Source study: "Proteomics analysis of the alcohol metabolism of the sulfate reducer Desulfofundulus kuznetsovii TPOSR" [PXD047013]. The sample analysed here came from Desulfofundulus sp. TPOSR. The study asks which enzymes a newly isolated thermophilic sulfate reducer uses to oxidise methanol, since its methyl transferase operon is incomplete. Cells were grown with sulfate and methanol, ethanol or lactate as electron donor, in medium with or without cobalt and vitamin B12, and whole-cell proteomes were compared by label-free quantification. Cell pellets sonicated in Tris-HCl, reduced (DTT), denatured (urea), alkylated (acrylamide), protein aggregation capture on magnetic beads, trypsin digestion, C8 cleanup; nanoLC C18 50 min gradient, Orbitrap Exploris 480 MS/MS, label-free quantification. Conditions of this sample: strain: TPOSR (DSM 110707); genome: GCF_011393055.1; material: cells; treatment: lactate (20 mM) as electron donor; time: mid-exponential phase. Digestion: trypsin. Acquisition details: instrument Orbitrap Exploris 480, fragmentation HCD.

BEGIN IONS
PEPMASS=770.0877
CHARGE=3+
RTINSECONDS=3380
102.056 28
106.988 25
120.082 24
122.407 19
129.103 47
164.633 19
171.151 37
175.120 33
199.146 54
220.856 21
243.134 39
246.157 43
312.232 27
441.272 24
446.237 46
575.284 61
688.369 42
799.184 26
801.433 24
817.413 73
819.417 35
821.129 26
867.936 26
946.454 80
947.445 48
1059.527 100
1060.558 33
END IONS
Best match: VVLEPVSPLDSLLEELEAEAR, probability 99%
Mods: none; Molecular formula: C102H170N24O36; Calculated mass: 2307.2210 Da; Mass error: +8.8 ppm; Share of listed intensity explained: 65%; Backbone bonds with an ion: 11 of 20; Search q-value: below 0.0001; Measured neutral mass: 2307.241 Da
Peak identities:
175.120 → y1
246.157 → y2
446.237 → y4
575.284 → y5
688.369 → y6
817.413 → y7
946.454 → y8
1059.527 → y9
199.146 → b2
312.232 → b3
441.272 → b4
171.151 → a2
243.134 → int. LE
102.056 → immonium E